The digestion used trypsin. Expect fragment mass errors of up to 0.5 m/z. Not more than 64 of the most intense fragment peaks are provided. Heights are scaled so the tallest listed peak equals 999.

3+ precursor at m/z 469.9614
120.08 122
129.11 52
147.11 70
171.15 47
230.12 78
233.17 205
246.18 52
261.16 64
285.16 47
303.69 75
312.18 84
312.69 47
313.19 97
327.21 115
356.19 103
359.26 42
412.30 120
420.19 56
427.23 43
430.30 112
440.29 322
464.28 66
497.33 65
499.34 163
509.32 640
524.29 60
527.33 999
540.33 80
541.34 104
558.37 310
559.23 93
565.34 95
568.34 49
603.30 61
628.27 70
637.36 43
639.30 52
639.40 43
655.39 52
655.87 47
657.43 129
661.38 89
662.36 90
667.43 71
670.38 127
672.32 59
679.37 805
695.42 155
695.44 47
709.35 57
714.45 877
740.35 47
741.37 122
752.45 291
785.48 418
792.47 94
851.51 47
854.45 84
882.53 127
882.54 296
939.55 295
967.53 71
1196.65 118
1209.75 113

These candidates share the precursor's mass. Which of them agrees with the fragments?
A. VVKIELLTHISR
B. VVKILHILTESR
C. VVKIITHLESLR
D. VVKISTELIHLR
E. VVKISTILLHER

Answer: E, VVKISTILLHER. Count of matched b and y ions: 7 for A, 8 for B, 5 for C, 7 for D and 12 for E.

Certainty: 98%
Interpreted peaks: {"y5": 667.43, "y9^2+": 541.34, "y10": 1209.75, "y11^2+": 655.39, "b3": 327.21, "b4": 440.29, "b5": 527.33, "b6": 628.27, "b7": 741.37, "b8": 854.45, "b9": 967.53, "b5-18": 509.32, "a2": 171.15, "a5": 499.34, "a4 or b11^3+": 412.30}